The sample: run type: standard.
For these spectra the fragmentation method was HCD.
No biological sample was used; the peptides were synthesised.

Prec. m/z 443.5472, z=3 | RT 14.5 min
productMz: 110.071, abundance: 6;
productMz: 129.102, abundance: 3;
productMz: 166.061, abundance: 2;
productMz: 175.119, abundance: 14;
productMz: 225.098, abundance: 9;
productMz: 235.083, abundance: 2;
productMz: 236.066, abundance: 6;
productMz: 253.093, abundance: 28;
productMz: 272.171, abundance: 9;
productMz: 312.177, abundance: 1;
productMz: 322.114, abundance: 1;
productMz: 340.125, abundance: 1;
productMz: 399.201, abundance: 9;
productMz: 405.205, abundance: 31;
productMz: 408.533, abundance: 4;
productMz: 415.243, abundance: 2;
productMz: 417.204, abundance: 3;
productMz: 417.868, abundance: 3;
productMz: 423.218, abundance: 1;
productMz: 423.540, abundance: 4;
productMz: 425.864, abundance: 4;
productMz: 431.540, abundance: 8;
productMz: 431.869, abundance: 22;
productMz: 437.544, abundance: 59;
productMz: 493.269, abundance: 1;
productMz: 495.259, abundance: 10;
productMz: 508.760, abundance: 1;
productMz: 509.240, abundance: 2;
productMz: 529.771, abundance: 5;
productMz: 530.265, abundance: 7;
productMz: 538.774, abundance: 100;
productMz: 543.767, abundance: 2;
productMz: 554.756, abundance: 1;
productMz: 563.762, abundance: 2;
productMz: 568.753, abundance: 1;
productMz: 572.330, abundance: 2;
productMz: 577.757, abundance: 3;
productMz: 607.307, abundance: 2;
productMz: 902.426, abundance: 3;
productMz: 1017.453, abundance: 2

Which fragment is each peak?
175.12 y1, 312.18 y2, 572.33 y4, 415.24 y6²⁺, 495.26 y7²⁺, 538.77 y8²⁺, 607.31 y9²⁺, 405.21 y9³⁺, 253.09 b2, 340.13 b3, 1017.45 b8, 577.76 b9²⁺, 529.77 y8-H2O²⁺, 530.27 y8-NH3²⁺, 235.08 b2-H2O, 322.11 b3-H2O, 568.75 b9-H2O²⁺, 225.10 a2, 437.54 p-H2O³⁺, 110.07 imm H

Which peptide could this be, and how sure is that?
DHSC[+57.0215]TRFIHR (confidence 99%)